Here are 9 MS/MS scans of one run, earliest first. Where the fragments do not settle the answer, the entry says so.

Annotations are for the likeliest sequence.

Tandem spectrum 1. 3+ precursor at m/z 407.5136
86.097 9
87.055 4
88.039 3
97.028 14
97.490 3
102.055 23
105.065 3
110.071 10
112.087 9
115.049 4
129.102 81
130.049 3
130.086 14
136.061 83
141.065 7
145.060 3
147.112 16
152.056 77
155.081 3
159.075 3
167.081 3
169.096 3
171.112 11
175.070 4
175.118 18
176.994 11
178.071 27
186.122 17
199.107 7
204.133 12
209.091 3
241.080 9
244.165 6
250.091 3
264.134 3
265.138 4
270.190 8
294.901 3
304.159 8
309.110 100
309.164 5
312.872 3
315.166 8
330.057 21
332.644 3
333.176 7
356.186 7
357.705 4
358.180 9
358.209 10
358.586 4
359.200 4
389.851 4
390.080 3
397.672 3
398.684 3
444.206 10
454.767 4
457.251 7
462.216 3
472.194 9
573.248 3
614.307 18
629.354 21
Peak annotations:
ion	m/z
y1 +K	147.11
y2 +G	204.13
y3 +E	333.18
y4 +E	462.22
b2 +GG	115.05
y1-H2O	129.10
y1-NH3	130.09
y2-H2O	186.12
y3-H2O	315.17
y4-H2O	444.21
y5-H2O	573.25
a2	87.06
E immonium	102.06
Putative peptide: GGKEEEEEEGK - probable, 90%

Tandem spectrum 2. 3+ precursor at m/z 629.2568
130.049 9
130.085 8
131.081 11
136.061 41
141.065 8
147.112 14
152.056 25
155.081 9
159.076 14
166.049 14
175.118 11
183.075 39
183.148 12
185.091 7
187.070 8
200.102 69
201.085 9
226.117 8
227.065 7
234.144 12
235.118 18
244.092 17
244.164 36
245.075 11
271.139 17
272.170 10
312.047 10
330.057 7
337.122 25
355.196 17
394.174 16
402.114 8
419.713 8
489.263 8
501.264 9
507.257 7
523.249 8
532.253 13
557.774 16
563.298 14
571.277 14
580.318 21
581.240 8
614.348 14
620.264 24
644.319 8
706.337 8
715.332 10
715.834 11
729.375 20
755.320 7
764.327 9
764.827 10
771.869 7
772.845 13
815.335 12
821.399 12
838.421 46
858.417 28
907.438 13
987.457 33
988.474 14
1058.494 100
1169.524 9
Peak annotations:
ion	m/z
y1 +K	147.11
y2 +S	234.14
y3 +C(cam)	394.17
y4 +L	507.26
y5 +H	644.32
y7 +PP	838.42
y7^2	419.71
y10^2 +PHS(ph)	620.26
y14^2	764.33
b3 +GGE	244.09
y1-NH3	130.09
y7-NH3	821.40
y8-H3PO4	907.44
y10-H3PO4^2	571.28
y14-H3PO4^2	715.33
y14-H2O^2	755.32
y15-H3PO4^2	772.85
int. PHS(ph)	402.11
y14-H3PO4^2 13C	715.83
y14^2 13C	764.83
Putative peptide: GGEDGSGSPHS(ph)PPHLC(cam)SK - secure, 99%

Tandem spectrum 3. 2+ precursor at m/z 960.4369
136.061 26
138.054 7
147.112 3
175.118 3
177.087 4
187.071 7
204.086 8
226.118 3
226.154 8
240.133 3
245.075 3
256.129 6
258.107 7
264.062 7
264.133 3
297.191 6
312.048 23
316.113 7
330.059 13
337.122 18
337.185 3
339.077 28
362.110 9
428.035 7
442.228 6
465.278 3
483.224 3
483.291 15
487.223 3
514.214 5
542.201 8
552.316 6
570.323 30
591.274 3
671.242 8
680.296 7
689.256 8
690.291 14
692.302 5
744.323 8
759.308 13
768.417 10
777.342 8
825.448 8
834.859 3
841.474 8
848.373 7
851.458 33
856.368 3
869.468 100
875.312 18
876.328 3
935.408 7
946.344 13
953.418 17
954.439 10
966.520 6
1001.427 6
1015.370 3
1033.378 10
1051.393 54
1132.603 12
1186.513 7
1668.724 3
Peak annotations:
ion	m/z
y2 +AS	177.09
y7	690.29
y10 +PPS(ph)	1051.39
b2 +KP	226.15
b3 +A	297.19
b5 +SV	483.29
b6 +S	570.32
b8 +PT	768.42
b9 +T	869.47
b10 +P	966.52
y8-H3PO4	759.31
y9-H3PO4	856.37
y10-H3PO4	953.42
y10-H2O	1033.38
b5-H2O	465.28
b6-H2O	552.32
b9-H2O	851.46
b12-H3PO4	1132.60
a9	841.47
int. EG	187.07
int. PAS	256.13
int. GEA	258.11
int. EGE	316.11
int. PPS(ph)	362.11
int. PASVS	442.23
int. PTEGE	514.21
int. PPS(ph)PTE	689.26
Putative peptide: KPASVSPTTPPS(ph)PTEGEAS - secure, 98%

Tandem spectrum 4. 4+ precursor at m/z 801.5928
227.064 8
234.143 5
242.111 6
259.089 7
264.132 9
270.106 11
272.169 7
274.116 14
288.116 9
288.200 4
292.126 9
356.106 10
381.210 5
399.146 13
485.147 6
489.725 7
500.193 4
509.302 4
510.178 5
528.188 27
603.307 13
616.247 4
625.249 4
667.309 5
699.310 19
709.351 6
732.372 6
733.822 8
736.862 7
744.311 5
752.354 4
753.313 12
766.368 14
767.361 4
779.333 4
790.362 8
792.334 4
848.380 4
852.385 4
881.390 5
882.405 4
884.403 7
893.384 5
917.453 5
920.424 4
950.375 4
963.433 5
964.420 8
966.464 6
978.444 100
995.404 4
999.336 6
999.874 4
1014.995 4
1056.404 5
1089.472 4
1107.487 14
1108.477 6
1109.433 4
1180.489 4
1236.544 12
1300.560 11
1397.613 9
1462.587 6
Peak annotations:
ion	m/z
y2 +SK	234.14
y3 +F	381.21
y4 +K	509.30
y7 +EED	882.41
y11	1300.56
y12 +P	1397.61
y12^2	699.31
b3 +TDA	288.12
b9	995.40
b10 +N	1109.43
y12-CH4SO^2	667.31
y13-H3PO4^2	733.82
y14-H3PO4^2	790.36
y16-H3PO4^2	884.40
y18-H3PO4^2	963.43
b3-H2O	270.11
b12-H2O^2	625.25
Putative peptide: TDATDGRDYNASASTIS(ph)PPSSM(ox)EEDKFSK - probable, 90%

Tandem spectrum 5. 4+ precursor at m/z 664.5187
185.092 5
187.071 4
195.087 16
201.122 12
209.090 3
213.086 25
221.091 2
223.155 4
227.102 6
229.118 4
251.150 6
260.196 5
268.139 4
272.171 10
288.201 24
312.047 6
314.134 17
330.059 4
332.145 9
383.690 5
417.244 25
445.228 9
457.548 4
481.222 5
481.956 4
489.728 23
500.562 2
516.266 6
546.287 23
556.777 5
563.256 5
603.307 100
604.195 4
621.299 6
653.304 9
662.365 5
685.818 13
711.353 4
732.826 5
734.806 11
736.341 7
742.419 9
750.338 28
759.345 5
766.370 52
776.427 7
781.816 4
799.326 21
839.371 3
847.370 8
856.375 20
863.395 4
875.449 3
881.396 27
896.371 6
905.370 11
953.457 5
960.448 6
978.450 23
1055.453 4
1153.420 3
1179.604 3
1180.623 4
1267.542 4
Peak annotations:
ion	m/z
y2 +LR	288.20
y3 +E	417.24
y4 +E	546.29
y5 +G	603.31
y6 +Y	766.37
y6^2	383.69
y7 +D	881.40
y8 +P	978.45
y8^2	489.73
b2 +GH	195.09
b3 +H	332.15
b4 +L	445.23
b5 +A	516.27
b3-H2O	314.13
int. PD-CO	185.09
int. GE	187.07
int. EP-H2O	209.09
int. PD	213.09
int. YG	221.09
int. HL-CO	223.16
int. EP	227.10
int. HL	251.15
Putative peptide: GHHLAHY(ph)RAS(ph)EEEPDYGEELR - probable, 85%

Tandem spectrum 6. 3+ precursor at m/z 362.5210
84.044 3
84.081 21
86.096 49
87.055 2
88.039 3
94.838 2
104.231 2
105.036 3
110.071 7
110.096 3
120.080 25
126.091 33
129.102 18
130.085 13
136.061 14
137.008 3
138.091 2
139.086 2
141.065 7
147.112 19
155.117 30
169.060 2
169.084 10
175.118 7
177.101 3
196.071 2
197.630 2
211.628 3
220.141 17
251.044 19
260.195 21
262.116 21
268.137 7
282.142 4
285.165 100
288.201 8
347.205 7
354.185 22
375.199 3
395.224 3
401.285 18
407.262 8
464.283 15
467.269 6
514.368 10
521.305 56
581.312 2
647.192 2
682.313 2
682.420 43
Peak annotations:
ion	m/z
y1 +K	147.11
y2 +L	260.20
y3 +F	407.26
y4 +G	464.28
y5 +G	521.31
b2 +RQ	285.17
y1-H2O	129.10
y1-NH3	130.09
b2-NH3	268.14
b3-H3PO4	354.19
b4-H3PO4	467.27
b6-H3PO4	581.31
int. GGF	262.12
int. LGGF	375.20
Q-NH3 immonium	84.04
K-NH3 immonium	84.08
L/I immonium	86.10
F immonium	120.08
Putative peptide: RQS(ph)LGGFLK - secure, 99%

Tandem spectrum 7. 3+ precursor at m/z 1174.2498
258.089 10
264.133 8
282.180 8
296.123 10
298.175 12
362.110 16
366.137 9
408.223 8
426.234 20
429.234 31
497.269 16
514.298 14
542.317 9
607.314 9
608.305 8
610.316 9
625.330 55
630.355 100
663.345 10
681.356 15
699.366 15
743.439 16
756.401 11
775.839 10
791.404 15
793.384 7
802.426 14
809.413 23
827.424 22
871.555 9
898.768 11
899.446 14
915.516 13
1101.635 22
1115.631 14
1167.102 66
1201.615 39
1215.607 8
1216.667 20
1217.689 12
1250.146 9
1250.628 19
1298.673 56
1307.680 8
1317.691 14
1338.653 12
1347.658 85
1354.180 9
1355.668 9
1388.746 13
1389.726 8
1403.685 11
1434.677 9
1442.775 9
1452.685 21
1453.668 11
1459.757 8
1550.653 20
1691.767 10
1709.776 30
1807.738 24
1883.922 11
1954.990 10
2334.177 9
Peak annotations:
ion	m/z
y6	630.36
y7 +I	743.44
y10 +TEK	1101.64
y11 +D	1216.67
y12 +T	1317.69
y13 +A	1388.75
y14 +A	1459.76
y18	1883.92
y19 +A	1954.99
y23^2	1167.10
y26^2 +PPS(ph)	1347.66
b7	699.37
b8 +Q	827.42
b14	1453.67
y10-H2O^2	542.32
y14-NH3	1442.78
y24-H3PO4^2	1201.62
y25-H3PO4^2	1250.15
y26-H3PO4^2	1298.67
y26-H2O^2	1338.65
b6-H2O	610.32
b7-H2O	681.36
b8-H2O	809.41
int. PAL	282.18
int. PLS	298.18
int. PPS(ph)	362.11
int. PLSQ	426.23
int. PLSQA	497.27
int. PLSQAQ	625.33
Putative peptide: TTPLSQAQPPS(ph)PPALASSSYAATDTEKIPGSTLR - probable, 90%

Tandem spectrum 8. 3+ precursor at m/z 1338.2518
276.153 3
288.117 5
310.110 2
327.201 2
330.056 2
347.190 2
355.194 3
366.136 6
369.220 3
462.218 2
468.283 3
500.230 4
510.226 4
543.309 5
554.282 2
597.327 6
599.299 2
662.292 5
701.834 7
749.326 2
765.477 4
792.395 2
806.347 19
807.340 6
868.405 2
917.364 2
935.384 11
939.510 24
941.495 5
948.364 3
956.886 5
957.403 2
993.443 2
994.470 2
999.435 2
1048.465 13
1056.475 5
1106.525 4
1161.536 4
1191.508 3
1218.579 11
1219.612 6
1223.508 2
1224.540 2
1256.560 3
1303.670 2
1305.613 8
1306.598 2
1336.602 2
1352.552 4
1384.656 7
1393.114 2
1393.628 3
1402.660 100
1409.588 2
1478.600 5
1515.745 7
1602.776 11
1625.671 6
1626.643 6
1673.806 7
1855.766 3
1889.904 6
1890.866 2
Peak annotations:
ion	m/z
y2 +EK	276.15
y3 +A	347.19
y4 +D	462.22
y6 +AE	662.29
y7 +S	749.33
y8 +G	806.35
y9 +E	935.38
y10 +L	1048.47
y12 +GL	1218.58
y13 +S	1305.61
y14 +P	1402.66
y14^2	701.83
y15 +L	1515.75
y16 +S	1602.78
y17 +A	1673.81
y19 +SE	1889.90
b4	500.23
b5 +V	599.30
b8 +QDD	957.40
b10 +HE	1223.51
b11 +E	1352.55
b12 +G	1409.59
y14-H2O	1384.66
b13-H3PO4	1478.60
b14-H3PO4	1625.67
b16-H3PO4	1855.77
b17-H3PO4^2	956.89
int. TEG	288.12
int. LPSG	355.19
Putative peptide: LEEQVQDDHEEGS(ph)FTEGLSEASLPSGLLEGSAEDAEK - probable, 90% or LEEQVQDDHEEGSFT(ph)EGLSEASLPSGLLEGSAEDAEK - outside chance, 10%
The site of the modification is ambiguous.

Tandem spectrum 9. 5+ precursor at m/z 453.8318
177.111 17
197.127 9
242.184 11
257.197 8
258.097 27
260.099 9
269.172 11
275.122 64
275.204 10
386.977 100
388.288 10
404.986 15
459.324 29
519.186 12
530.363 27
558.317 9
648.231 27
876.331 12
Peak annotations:
ion	m/z
y2 +KK	275.20
y3 +L	388.29
y4 +A	459.32
b5	558.32
y2-H2O	257.20
Putative peptide: C(cam)KIVGEQALQASEPS(ph)QALKK - outside chance, 30% or C(cam)KIVGEQALQAS(ph)EPSQALKK - outside chance, 25%
The site of the modification is ambiguous.

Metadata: The study's record names Macaca mulatta and Rattus norvegicus. Digestion protease: trypsin. Measured on Q Exactive.